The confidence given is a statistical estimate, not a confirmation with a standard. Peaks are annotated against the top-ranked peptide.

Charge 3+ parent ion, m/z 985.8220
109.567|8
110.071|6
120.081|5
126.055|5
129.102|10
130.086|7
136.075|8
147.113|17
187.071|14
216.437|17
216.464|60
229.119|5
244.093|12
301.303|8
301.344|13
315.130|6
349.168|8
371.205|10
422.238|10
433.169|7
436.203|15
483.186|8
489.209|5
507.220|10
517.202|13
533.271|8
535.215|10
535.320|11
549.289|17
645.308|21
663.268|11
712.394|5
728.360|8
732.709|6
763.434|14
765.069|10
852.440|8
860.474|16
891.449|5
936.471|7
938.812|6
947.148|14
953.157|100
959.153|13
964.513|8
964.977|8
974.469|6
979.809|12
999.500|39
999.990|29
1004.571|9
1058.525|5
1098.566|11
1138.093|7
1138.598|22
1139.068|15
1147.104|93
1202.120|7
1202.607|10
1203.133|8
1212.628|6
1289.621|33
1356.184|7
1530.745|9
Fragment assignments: 110.071 immonium H, 129.102 y1-18, 130.086 y1-17, 136.075 immonium Y, 147.113 y1, 244.093 internal-GEG, 315.130 b4, 371.205 y3, 422.238 internal-PPNI, 507.220 a6, 517.202 b6-18, 535.215 b6, 535.320 internal-PPNII, 645.308 y12^2, 663.268 b7, 728.360 y6, 936.471 y17^2, 979.809 precursor-18^3, 1098.566 y20^2, 1138.093 y21-18^2, 1138.598 y21-17^2, 1147.104 y21^2, 1202.120 y22-18^2, 1202.607 y22-17^2, 1289.621 y12, 1530.745 y14
Proposed peptide: GAGEGYQPPNIILDIQPGGNHVIEDSHK
How sure: probable, 90%
Modifications: none
Chemical formula: C129H199N37O43
Precursor error: -2.7 ppm
Bonds covered: 10 of 27
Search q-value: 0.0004
Taxon: Mus musculus
Order not fixed by the main ion series: G1-E4, G5-Y6, P9-I11, I12-D14, I15-Q16, P17-V22, I23-D25, S26-H27

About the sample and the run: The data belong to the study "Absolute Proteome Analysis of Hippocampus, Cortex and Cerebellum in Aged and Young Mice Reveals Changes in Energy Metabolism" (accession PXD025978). The sample was obtained from Mus musculus. Proteolytic enzyme: trypsin. Peptides were fragmented with HCD and the spectra were recorded on Q Exactive HF.